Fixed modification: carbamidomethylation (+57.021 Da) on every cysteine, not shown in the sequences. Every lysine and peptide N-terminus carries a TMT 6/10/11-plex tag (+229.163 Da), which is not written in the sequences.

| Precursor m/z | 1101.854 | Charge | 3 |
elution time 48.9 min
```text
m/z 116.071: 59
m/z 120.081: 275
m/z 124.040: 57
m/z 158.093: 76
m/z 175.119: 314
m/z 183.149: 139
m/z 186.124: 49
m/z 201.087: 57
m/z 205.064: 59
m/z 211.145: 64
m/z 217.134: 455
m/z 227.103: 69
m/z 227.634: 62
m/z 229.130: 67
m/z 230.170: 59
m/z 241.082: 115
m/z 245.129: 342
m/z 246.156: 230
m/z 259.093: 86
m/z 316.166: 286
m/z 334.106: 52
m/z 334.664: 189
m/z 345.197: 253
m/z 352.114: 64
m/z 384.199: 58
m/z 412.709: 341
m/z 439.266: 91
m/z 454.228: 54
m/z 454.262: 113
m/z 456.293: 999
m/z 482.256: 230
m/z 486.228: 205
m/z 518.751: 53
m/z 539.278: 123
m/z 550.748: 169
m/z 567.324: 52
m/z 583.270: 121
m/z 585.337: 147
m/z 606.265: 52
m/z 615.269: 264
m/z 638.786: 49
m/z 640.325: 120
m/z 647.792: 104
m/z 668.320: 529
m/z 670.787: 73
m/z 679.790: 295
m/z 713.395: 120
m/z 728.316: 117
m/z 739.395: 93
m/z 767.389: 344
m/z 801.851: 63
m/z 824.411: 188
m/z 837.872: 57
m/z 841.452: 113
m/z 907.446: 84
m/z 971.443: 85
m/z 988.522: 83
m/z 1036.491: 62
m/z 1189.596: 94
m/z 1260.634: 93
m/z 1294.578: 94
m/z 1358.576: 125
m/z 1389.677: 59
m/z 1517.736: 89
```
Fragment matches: [(120.081, "imm F"), (158.093, "y1-NH3"), (175.119, "y1"), (183.149, "int. PI-CO"), (201.087, "int. AE"), (205.064, "int. GM[Oxidation]"), (211.145, "int. PI"), (217.134, "int. PF-CO"), (227.103, "int. EP"), (229.130, "y2-NH3"), (230.170, "intact tag"), (241.082, "int. EE-H2O"), (245.129, "int. PF"), (246.156, "y2"), (259.093, "int. EE"), (316.166, "int. PFA"), (334.106, "int. GM[Oxidation]E"), (334.664, "b4^2+"), (345.197, "b1"), (384.199, "b5^2+"), (412.709, "b6^2+"), (439.266, "y4-NH3"), (454.262, "a2"), (456.293, "y4"), (482.256, "b2"), (486.228, "b7^2+"), (539.278, "b3"), (550.748, "b8^2+"), (567.324, "y5-H2O"), (585.337, "y5"), (606.265, "b9-H2O^2+"), (615.269, "b9^2+"), (640.325, "a4"), (668.320, "b4"), (670.787, "b10-H2O^2+"), (679.790, "b10^2+"), (713.395, "y6"), (728.316, "b11^2+"), (739.395, "a5"), (767.389, "b5"), (801.851, "b12^2+"), (824.411, "b6"), (841.452, "y7"), (907.446, "b7-CH4SO"), (971.443, "b7"), (988.522, "y8"), (1036.491, "b8-CH4SO"), (1189.596, "y10"), (1260.634, "y11"), (1294.578, "b10-CH4SO"), (1358.576, "b10"), (1389.677, "y12"), (1517.736, "y14")]
Sequences that fit:
1. DHGEVGM[Oxidation]EEEPFALGAEASNFQQEPIAR (99%)
Chemical formula: C139[13C]4H216N37[15N]O50S
Theoretical neutral mass: 3302.5353 Da
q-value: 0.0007
Observed mass: 3302.540 Da
Order taken from the database: A13-L14, G15-A16, S19-N20, P25-I26

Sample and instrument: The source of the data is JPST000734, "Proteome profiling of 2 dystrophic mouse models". The sample was sourced from Mus musculus. The sample: strain: C57BL/6 background; material: tibialis anterior muscle; health: mixed: healthy and Duchenne muscular dystrophy models; multiplexed genotypes: wild type, mdx, mdx52 (3 mice each); fraction: IEF fraction 17. The digesting enzyme was trypsin. Instrument: Q Exactive, HCD.